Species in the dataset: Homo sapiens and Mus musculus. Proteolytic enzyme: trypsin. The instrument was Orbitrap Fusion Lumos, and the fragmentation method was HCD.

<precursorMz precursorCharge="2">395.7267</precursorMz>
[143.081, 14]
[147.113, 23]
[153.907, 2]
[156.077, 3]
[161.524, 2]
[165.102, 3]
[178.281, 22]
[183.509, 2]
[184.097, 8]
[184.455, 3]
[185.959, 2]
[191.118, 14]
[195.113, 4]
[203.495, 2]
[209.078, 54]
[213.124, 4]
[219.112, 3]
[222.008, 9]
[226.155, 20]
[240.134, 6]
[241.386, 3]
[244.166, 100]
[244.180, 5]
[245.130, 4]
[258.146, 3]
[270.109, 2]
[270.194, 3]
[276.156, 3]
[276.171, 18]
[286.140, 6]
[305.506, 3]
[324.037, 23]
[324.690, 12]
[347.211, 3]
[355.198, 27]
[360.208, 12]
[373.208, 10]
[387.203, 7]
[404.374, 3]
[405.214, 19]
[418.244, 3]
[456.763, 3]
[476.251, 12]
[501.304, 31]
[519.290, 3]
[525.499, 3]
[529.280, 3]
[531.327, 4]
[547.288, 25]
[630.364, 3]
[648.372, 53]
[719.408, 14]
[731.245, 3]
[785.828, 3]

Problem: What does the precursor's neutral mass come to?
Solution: 789.439 Da, where the mass equals 2 times (m/z − 1.00728).

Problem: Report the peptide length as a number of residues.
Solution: The peptide has 7 residues.

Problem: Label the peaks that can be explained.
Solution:
- 143.081: b2
- 147.113: y1
- 191.118: int. AF-CO
- 219.112: int. AF
- 226.155: y2-H2O
- 240.134: int. KE-H2O
- 244.166: y2
- 258.146: int. KE
- 276.171: int. FK
- 324.690: y5++
- 347.211: int. AFK
- 355.198: y3-H2O
- 360.208: y6++
- 373.208: y3
- 387.203: int. FKE-H2O
- 405.214: int. FKE
- 418.244: b4
- 476.251: int. AFKE
- 501.304: y4
- 519.290: a5
- 529.280: b5-H2O
- 547.288: b5
- 630.364: y5-H2O
- 648.372: y5
- 719.408: y6

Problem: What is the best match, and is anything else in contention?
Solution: {"AAFKEPK": 0.99}

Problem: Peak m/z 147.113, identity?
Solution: m/z 147.113 is labelled y1, which refers to the last residue (K), charge 1+.

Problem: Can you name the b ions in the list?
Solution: b2, b4 and b5.

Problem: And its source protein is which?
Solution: Protein ENL (MLLT1, Q03111, Homo sapiens), residues 249 to 255; number of other genes with the same peptide: 1.